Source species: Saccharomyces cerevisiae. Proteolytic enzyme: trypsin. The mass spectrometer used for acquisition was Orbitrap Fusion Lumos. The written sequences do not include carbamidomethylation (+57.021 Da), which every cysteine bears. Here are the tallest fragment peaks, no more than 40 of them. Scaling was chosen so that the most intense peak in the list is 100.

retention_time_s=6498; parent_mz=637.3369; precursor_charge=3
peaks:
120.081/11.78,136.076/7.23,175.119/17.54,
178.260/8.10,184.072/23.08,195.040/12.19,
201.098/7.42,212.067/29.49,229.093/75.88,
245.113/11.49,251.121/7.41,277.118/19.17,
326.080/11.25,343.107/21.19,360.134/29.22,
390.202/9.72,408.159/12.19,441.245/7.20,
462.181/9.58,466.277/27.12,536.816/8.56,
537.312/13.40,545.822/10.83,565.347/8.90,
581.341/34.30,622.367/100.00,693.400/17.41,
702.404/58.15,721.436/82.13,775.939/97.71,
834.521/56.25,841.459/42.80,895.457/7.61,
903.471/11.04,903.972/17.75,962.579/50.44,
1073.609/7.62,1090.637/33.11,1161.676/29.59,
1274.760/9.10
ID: NNMFELAQQLVGVYKR (almost certain, 99%)
Mods: none; Share of listed intensity explained: 88%; From protein: Structural maintenance of chromosomes protein 4 (SMC4, Q12267); Location: 1385-1400; Organism: Saccharomyces cerevisiae; Precursor neutral mass: 1908.989 Da; Residues the ladder does not order: Y14-K15
Explained peaks: y5 622.367 | y13++ 775.939 | y6 721.436 | b2 229.093 | y12++ 702.404 | y7 834.521 | y8 962.579 | y14++ 841.459 | y10++ 581.341 | y9 1090.637 | y10 1161.676 | b2-NH3 212.067 | b3 360.134 | y3 466.277 | b3-NH3 343.107 | int. FE 277.118 | y1 175.119 | y12-H2O++ 693.400 | y9-NH3++ 537.312 | int. MFE 408.159 | Imm-F 120.081 | y9++ 545.822 | int. FEL 390.202 | y11 1274.760 | y4 565.347 | y9-NH3 1073.609 | a2 201.098 | Imm-Y 136.076 | int. LAQQ 441.245